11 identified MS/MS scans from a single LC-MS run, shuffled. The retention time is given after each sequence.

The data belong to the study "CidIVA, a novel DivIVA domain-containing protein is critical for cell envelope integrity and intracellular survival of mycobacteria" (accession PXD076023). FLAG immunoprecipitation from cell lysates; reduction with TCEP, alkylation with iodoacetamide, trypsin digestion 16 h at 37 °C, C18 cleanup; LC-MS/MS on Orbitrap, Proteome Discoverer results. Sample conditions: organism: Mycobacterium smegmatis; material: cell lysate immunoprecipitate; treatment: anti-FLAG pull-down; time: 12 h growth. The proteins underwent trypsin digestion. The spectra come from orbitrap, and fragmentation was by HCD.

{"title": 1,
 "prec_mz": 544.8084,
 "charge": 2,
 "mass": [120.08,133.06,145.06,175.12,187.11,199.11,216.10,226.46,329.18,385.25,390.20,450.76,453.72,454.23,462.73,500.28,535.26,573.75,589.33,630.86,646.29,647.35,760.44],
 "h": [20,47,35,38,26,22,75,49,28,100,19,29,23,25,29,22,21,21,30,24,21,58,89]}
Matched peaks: y_1 = 175.12, y_3 = 385.25, y_4 = 500.28, y_5 = 647.35, y_6 = 760.44, b_2 = 145.06, b_3 = 216.10, b_4 = 329.18, b_6 = 589.33, Imm-F = 120.08
Putative peptide: SGALLFDPIR (confidence 99%)
RT (min): 43.9

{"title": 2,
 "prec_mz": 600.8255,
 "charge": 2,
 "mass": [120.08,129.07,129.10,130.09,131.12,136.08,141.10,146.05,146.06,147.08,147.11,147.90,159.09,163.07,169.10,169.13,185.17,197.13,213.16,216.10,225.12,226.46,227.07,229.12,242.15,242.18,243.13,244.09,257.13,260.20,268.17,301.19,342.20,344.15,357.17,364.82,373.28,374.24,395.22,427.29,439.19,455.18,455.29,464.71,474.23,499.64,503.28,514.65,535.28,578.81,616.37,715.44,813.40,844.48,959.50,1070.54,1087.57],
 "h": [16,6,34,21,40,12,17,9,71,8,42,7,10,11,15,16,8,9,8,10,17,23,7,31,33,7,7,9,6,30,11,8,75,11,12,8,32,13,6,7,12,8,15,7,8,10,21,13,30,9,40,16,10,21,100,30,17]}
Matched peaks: y_1 = 147.11, y_2 = 260.20, y_3 = 374.24, y_4 = 503.28, y_5 = 616.37, y_6 = 715.44, y_7 = 844.48, y_8 = 959.50, y_9 = 1087.57, b_2 = 242.15, b_3 = 357.17, y_1-H2O = 129.10, y_1-NH3 = 130.09, y_9-NH3 = 1070.54, y_9-H2O(2+) = 535.28, b_2-NH3 = 225.12, internal VL-CO = 185.17, internal VL = 213.16, internal QD-CO = 216.10, internal EV = 229.12, internal LE = 243.13, internal QD = 244.09, internal EVL = 342.20, internal DEV = 344.15
Putative peptide: IQDEVLENLK (confidence 99%)
RT (min): 32.8

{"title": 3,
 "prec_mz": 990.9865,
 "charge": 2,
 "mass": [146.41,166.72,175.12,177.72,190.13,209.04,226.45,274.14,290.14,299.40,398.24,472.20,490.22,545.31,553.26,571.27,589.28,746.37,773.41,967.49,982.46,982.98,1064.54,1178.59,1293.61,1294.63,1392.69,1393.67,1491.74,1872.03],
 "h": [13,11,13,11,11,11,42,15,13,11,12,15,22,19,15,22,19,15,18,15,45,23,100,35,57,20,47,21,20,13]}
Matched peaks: y_1 = 175.12, y_2 = 290.14, y_5 = 545.31, y_7 = 773.41, y_9 = 967.49, y_10 = 1064.54, y_11 = 1178.59, y_12 = 1293.61, y_13 = 1392.69, y_14 = 1491.74, y_14(2+) = 746.37, b_3 = 274.14, b_5 = 490.22, b_6 = 589.28, b_5-H2O = 472.20, b_6-H2O = 571.27, precursor-NH3(2+) = 982.46
Putative peptide: TATSEVVDNPGHLDAALDR (confidence 99%)
RT (min): 31.6

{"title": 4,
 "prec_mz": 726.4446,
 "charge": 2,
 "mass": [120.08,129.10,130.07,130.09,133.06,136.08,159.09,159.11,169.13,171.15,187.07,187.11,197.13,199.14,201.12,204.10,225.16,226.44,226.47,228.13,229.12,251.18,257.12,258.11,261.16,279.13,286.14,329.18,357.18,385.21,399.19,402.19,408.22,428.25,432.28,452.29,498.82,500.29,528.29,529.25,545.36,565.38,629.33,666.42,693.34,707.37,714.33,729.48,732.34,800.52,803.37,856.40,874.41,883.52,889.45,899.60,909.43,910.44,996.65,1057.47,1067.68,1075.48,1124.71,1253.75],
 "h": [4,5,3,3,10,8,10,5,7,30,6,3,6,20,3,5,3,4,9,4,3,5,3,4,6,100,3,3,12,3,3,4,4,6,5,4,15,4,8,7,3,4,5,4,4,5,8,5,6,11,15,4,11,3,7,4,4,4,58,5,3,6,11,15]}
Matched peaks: y_4 = 432.28, y_5 = 545.36, y_8 = 800.52, y_9 = 899.60, y_10 = 996.65, y_10(2+) = 498.82, y_11 = 1067.68, y_12 = 1124.71, y_13 = 1253.75, b_2 = 199.14, b_4 = 385.21, y_1-H2O = 129.10, y_1-NH3 = 130.09, y_2-NH3 = 201.12, a_2 = 171.15, internal EGA = 258.11, internal VEG = 286.14, internal VEGA = 357.18, internal PVAAL = 452.29
Putative peptide: VVEGAPVAALLTLAK (confidence 99%)
RT (min): 53.3

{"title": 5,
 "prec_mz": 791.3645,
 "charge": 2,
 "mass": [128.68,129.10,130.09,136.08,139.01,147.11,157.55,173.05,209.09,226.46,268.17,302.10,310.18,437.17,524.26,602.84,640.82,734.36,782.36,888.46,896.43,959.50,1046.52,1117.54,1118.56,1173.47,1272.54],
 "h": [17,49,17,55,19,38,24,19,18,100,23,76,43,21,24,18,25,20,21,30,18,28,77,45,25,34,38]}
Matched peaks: y_1 = 147.11, y_2 = 310.18, y_4 = 524.26, y_7 = 888.46, y_8 = 959.50, y_9 = 1046.52, y_11(2+) = 640.82, b_2 = 173.05, b_3 = 302.10, b_11 = 1173.47, b_12 = 1272.54, y_1-H2O = 129.10, y_1-NH3 = 130.09, precursor-H2O(2+) = 782.36, Imm-Y = 136.08
Putative peptide: DGEYASAHNLDVYK (confidence 99%)
RT (min): 25.0

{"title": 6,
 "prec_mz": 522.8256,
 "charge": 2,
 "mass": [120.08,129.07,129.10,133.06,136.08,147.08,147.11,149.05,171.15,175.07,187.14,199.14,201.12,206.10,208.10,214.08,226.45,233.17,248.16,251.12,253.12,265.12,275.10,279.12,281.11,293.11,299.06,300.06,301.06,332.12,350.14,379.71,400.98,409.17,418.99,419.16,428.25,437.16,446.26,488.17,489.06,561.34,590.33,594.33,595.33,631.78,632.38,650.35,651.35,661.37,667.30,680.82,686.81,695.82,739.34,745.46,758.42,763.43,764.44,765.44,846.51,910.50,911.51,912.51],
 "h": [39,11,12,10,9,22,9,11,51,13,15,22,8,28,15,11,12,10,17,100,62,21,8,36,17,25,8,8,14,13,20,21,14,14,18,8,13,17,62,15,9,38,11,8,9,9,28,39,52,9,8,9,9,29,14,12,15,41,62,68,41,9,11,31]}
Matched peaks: y_1 = 147.11, y_5 = 561.34, y_6 = 632.38, y_7 = 745.46, y_8 = 846.51, b_2 = 199.14, y_1-H2O = 129.10, a_2 = 171.15, Imm-F = 120.08
Putative peptide: VVTIAPGLFK (confidence 99%)
RT (min): 41.6

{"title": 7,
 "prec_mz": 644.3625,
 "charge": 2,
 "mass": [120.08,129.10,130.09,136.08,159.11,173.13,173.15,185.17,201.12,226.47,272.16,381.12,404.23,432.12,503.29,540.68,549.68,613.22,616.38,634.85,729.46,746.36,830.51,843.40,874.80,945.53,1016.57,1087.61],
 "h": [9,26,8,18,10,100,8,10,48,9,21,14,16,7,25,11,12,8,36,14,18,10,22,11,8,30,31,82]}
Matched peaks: y_4 = 404.23, y_5 = 503.29, y_6 = 616.38, y_7 = 729.46, y_8 = 830.51, y_9 = 945.53, y_10 = 1016.57, y_11 = 1087.61, b_2 = 201.12, b_3 = 272.16, a_2 = 173.13
Putative peptide: TVAADTLLVATGR (confidence 90%)
RT (min): 36.8

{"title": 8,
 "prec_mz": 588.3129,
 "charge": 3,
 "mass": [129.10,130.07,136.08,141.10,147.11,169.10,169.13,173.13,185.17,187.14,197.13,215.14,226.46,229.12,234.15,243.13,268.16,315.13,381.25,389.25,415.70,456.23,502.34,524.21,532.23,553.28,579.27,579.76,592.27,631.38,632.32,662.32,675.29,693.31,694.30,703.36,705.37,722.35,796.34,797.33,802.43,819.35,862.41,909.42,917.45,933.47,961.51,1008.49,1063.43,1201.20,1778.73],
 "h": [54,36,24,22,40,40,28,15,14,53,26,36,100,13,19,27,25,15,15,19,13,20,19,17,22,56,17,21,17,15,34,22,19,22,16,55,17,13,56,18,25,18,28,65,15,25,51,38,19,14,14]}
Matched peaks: y_1 = 147.11, y_3 = 389.25, y_5 = 632.32, y_6 = 703.36, y_7 = 802.43, y_8 = 917.45, b_4 = 502.34, b_5 = 631.38, b_8 = 961.51, y_1-H2O = 129.10, y_2-NH3(2+) = 130.07, internal ANE = 315.13
Putative peptide: KFLLENTDVANEIEK (confidence 99%)
RT (min): 37.8

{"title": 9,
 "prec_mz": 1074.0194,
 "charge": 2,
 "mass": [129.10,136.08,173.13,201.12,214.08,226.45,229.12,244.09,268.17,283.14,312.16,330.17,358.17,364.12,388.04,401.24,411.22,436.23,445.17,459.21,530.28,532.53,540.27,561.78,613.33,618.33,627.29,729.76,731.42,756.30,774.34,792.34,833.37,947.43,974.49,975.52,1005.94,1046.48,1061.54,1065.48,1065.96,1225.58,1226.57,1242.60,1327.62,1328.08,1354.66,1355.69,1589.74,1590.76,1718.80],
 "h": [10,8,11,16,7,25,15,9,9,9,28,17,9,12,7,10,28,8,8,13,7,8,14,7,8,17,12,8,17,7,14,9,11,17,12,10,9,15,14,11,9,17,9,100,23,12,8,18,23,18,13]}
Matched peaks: y_7 = 833.37, y_8 = 947.43, y_9 = 1046.48, y_11 = 1242.60, y_12 = 1355.69, y_14 = 1589.74, y_15 = 1718.80, b_2 = 229.12, b_3 = 330.17, b_7 = 792.34, y_11-NH3 = 1225.58, b_3-H2O = 312.16, b_4-H2O = 411.22, b_5-H2O = 540.27, b_6-H2O = 627.29, b_7-H2O = 774.34, b_18-H2O(2+) = 974.49, a_2 = 201.12, internal NE = 244.09, internal ESM[Oxidation] = 364.12, internal NHAI = 436.23, internal PVVNHA = 618.33, Imm-Y = 136.08
Putative peptide: EVTVESM[Oxidation]IPVVNHAINESY (confidence 99%)
RT (min): 44.1

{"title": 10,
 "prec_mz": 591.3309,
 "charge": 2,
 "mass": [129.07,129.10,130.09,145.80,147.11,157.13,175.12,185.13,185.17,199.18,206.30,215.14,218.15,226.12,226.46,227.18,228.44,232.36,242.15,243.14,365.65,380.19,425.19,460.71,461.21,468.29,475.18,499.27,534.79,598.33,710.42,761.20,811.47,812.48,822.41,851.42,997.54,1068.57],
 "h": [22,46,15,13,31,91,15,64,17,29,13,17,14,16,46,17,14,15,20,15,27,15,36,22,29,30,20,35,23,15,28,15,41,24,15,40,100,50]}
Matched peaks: y_1 = 147.11, y_2 = 218.15, y_4 = 468.29, y_6 = 710.42, y_7 = 811.47, y_9 = 997.54, y_9(2+) = 499.27, y_10 = 1068.57, y_10(2+) = 534.79, b_2 = 185.13, b_3 = 242.15, b_8 = 851.42, y_1-H2O = 129.10, y_1-NH3 = 130.09, a_2 = 157.13, internal AG = 129.07, internal TL = 215.14, internal LEH = 380.19
Putative peptide: LAGETLEHLAK (confidence 99%)
RT (min): 24.5

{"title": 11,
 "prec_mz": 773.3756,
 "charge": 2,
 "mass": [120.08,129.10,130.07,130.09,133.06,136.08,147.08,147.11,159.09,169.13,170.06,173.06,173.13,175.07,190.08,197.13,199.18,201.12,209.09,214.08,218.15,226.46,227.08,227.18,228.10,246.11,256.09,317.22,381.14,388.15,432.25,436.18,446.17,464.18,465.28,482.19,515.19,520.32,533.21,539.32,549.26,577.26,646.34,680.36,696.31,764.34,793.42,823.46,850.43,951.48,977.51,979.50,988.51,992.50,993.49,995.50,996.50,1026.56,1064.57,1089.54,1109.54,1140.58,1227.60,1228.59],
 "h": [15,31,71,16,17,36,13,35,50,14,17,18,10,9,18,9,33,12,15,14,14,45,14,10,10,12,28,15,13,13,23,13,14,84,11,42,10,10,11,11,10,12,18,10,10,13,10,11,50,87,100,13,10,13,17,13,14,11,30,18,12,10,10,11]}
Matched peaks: y_1 = 147.11, y_2 = 218.15, y_3 = 317.22, y_4 = 432.25, y_6 = 646.34, y_7 = 793.42, y_8 = 850.43, y_9 = 951.48, y_10 = 1064.57, b_2 = 209.09, b_4 = 381.14, b_5 = 482.19, b_7 = 696.31, y_1-H2O = 129.10, y_1-NH3 = 130.09, y_2-NH3 = 201.12, b_5-H2O = 464.18, b_6-H2O = 577.26, Imm-F = 120.08
Putative peptide: [Gln->pyro-Glu]-QPDGTLTGFDVDVAK (confidence 99%)
RT (min): 46.1